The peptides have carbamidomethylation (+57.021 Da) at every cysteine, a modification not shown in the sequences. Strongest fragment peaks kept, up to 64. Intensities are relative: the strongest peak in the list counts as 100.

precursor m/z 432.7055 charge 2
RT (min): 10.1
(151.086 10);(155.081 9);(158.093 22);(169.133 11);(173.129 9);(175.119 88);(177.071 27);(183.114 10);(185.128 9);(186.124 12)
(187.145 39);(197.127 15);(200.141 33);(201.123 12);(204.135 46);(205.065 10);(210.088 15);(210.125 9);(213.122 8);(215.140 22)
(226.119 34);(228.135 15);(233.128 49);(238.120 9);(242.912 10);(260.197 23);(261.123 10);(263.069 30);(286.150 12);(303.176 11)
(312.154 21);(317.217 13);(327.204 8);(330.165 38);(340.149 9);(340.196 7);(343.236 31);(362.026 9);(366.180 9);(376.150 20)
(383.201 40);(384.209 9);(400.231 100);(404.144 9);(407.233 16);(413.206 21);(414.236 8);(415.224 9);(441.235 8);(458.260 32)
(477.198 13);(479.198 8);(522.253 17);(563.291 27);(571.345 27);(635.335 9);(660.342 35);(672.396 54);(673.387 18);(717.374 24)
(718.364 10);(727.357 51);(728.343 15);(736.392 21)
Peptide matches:
#1 M(+15.99)GPYPQR | secure, 99%
Modifications: oxidation on M1 | Calculated mass: 863.3960 Da | Share of listed intensity explained: 30% | Cleavages seen: 6 of 6 | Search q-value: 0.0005 | Species: Homo sapiens | Neutral mass: 863.396 Da | Order not shown by the fragments: none
Assignments:
| m/z | ion |
|---|---|
| 400.231 | y3 |
| 175.119 | y1 |
| 383.201 | y3-NH3 |
| 660.342 | y5 |
| 563.291 | y4 |
| 177.071 | a2 |
| 717.374 | y6 |
| 158.093 | y1-NH3 |
| 286.150 | y2-NH3 |
| 303.176 | y2 |
| 205.065 | b2 |
| 238.120 | b3-CH4SO |

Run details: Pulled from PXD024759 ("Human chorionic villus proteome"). Sample species: Homo sapiens. Experimental condition: material: chorionic villus. The enzyme used for digestion was trypsin. Instrument used: Q Exactive.